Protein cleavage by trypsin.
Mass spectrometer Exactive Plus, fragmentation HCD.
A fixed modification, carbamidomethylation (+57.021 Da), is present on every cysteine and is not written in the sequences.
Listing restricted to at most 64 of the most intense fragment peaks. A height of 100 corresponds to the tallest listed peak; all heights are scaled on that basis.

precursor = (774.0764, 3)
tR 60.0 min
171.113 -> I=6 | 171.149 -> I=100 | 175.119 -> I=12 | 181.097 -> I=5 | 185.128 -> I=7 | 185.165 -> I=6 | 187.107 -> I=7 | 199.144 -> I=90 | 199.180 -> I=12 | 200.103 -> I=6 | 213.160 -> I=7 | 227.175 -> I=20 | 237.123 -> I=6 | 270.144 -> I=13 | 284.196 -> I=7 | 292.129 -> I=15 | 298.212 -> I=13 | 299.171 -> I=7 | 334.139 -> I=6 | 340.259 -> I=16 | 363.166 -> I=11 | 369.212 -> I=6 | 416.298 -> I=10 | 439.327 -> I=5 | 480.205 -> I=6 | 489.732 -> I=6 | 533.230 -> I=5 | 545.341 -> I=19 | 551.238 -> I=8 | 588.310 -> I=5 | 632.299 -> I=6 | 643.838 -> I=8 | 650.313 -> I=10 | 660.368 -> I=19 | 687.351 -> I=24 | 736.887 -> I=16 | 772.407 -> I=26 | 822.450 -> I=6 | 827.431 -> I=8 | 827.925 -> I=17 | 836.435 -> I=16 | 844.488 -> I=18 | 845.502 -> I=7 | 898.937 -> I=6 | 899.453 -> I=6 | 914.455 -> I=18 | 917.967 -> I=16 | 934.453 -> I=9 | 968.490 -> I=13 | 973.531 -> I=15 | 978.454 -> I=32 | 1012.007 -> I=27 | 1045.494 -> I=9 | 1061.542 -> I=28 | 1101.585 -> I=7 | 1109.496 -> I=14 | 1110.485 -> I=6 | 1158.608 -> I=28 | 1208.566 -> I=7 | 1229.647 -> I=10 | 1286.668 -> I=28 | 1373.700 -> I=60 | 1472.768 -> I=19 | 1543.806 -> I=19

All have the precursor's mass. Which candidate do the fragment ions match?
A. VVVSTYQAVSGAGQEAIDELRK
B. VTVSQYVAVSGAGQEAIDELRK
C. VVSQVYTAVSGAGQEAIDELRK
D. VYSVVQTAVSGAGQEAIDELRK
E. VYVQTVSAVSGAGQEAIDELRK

The answer is VVVSTYQAVSGAGQEAIDELRK, option A. Ion types: b and y; matched: 23 for A, 16 for B, 18 for C, 16 for D and 16 for E.

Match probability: 0.99
Peaks accounted for: 171.113 -> AV internal, 171.149 -> a(2), 185.128 -> AI internal, 187.107 -> VS internal, 199.144 -> b(2), 200.103 -> QA internal, 292.129 -> YQ internal, 298.212 -> b(3), 299.171 -> QAV internal, 363.166 -> YQA internal, 416.298 -> y(3), 480.205 -> STYQ internal, 545.341 -> y(4), 643.838 -> y(12)^2, 660.368 -> y(5), 687.351 -> y(13)^2, 736.887 -> y(14)^2, 772.407 -> y(15)^2, 827.431 -> y(16)-H2O^2, 827.925 -> y(16)-NH3^2, 836.435 -> y(16)^2, 844.488 -> y(7), 917.967 -> y(17)^2, 968.490 -> y(18)^2, 973.531 -> y(8), 1012.007 -> y(19)^2, 1061.542 -> y(20)^2, 1101.585 -> y(9), 1158.608 -> y(10), 1229.647 -> y(11), 1286.668 -> y(12), 1373.700 -> y(13), 1472.768 -> y(14), 1543.806 -> y(15)